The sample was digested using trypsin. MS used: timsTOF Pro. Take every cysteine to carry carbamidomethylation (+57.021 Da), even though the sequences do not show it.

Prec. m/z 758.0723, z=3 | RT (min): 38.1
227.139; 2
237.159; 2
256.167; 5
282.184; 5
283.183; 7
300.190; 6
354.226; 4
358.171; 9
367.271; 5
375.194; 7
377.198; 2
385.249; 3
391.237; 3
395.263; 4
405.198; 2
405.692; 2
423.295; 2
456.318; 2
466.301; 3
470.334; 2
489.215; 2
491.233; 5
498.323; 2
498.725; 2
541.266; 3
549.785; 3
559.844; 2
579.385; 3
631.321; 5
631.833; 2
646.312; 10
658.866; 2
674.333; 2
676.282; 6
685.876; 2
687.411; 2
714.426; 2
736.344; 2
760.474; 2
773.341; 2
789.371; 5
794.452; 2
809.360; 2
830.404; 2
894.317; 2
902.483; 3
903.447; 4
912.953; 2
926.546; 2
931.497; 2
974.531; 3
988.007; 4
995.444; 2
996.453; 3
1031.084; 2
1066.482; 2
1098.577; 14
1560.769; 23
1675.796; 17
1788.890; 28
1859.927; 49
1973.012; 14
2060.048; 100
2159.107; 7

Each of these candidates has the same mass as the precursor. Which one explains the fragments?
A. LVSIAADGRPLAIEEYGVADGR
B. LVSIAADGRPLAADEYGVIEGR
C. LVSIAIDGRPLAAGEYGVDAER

C

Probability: 0.99
Interpreted peaks:
2060.048	y20+
1859.927	y18+
1788.890	y17+
1560.769	y15+
1675.796	y16+
1973.012	y19+
646.312	y6+
358.171	y3-NH3+
375.194	y3+
2159.107	y21+
300.190	b3+
256.167	internal LAA
282.184	b3-H2O+
395.263	b4-H2O+
466.301	b5-H2O+
579.385	b6-H2O+
489.215	y9-H2O++
674.333	y13++
405.198	y7++
995.444	y9+
1066.482	y10+